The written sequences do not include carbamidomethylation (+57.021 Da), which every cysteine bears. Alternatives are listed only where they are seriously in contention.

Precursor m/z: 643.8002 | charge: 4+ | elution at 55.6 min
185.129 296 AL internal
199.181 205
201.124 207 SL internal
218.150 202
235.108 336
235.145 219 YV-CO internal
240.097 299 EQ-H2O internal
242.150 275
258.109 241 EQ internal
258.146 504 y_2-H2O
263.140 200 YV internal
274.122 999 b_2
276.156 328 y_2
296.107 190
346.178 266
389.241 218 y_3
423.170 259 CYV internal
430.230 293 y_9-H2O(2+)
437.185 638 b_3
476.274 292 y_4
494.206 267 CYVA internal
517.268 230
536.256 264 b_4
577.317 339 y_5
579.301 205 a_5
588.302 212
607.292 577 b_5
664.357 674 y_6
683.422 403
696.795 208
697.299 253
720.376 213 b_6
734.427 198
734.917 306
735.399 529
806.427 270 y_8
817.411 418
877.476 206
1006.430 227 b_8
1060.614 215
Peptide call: LCYVALDFEQEMATAAASTSLEK + an aluminium ion in place of three protons (+23.958 Da) (site open)
Certainty: good, 90%
Lower-ranked matches: none in contention
Measured neutral mass: 2571.172 Da

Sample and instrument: Conditions of this sample: material: dried whole insect powder. The peptides result from digestion with trypsin. What were the spectra measured on? Q Exactive HF.